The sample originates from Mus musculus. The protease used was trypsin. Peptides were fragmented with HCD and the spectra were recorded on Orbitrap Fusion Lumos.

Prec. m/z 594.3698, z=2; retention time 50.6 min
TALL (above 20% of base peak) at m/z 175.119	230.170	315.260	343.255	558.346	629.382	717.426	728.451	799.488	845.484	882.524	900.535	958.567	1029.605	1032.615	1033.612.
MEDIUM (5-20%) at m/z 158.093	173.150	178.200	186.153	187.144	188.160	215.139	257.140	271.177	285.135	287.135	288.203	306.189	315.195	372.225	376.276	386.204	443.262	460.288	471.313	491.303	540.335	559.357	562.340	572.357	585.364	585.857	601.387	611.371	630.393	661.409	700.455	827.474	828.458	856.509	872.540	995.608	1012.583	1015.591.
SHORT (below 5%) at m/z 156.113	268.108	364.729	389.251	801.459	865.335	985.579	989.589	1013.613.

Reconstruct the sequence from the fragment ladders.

The uncharged mass of the precursor at m/z 594.3698 (2+) is 1186.725 Da.

Series: y; read from: C-terminus; start: water plus a proton (19.018):
y1 175.119: +156.101 = R
y2 288.203: +113.084 = L/I
y3 389.251: +101.048 = T
y4 460.288: +71.037 = A
y5 559.357: +99.069 = V
y6 630.393: +71.036 = A
y7 717.426: +87.033 = S
y8 845.484: +128.058 = Q
The last y ion falls 342.25 short of MH+, which corresponds to L/I with the terminal +229.16

Start at 1.007 (a proton) and follow the b series from the N-terminus:
b1 343.255: +342.248 = L/I with the terminal +229.16
b2 471.313: +128.058 = Q
b3 558.346: +87.033 = S
b4 629.382: +71.036 = A
b5 728.451: +99.069 = V
b6 799.488: +71.037 = A
b7 900.535: +101.047 = T
b8 1013.613: +113.078 = L/I
From the last b ion to the whole peptide (MH+, less water): 156.11 = R

Match = [+229.1629]-IQSAVATLR, mass (calc.) = 1186.724 Da. The mass differences alone cannot distinguish L from I.

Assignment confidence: confident, 99%
Peak assignments: y1 175.12 | y2 288.20 | y3 389.25 | y4 460.29 | y5 559.36 | y6 630.39 | y7 717.43 | y8 845.48 | b1 343.26 | b2 471.31 | b3 558.35 | b4 629.38 | b5 728.45 | b6 799.49 | b7 900.54 | b8 1013.61 | y1-17 158.09 | y2-17 271.18 | y3-17 372.23 | y4-17 443.26 | y8-18 827.47 | y8-17 828.46 | b3-18 540.34 | b4-18 611.37 | b7-18 882.52 | b8-18 995.61 | a1 315.26 | a4 601.39 | a5 700.46 | a7 872.54 | parent-18^2 585.36 | parent-17^2 585.86 | internal TL-28 187.14 | internal TL 215.14 | internal QSA 287.14 | internal QSAV 386.20 | tag ion 230.17